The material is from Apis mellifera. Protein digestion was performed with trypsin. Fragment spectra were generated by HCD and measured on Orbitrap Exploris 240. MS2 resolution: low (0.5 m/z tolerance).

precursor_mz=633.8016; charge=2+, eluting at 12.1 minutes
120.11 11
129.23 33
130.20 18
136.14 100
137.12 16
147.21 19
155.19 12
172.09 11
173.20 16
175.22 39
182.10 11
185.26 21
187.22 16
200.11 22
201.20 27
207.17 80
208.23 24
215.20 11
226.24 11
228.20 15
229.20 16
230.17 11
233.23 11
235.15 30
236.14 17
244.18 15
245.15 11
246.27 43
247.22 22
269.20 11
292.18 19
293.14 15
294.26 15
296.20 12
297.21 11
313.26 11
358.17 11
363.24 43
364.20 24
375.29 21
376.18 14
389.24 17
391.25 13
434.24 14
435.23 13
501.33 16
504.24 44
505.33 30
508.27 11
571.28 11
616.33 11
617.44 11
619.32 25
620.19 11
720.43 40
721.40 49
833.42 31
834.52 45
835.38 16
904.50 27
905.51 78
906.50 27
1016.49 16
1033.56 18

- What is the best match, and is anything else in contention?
    AYQALTDEEAR [99%]

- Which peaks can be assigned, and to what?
  y1 175.22 | y2 246.27 | y3 375.29 | y4 504.24 | y5 619.32 | y6 720.43 | y7 833.42 | y8 904.50 | b2 235.15 | b3 363.24 | b4 434.24 | y2-18 228.20 | y2-17 229.20 | a2 207.17 | imm(Y) 136.14 | y5 iso1 620.19

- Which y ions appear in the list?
  y1, y2, y3, y4, y5, y6, y7 and y8.

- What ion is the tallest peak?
  What appears at m/z 136.14 is imm(Y), namely the immonium ion of tyrosine.

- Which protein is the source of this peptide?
  Translocation protein SEC63 homolog (412505, A0A7M7R7T9), residues 150 to 160.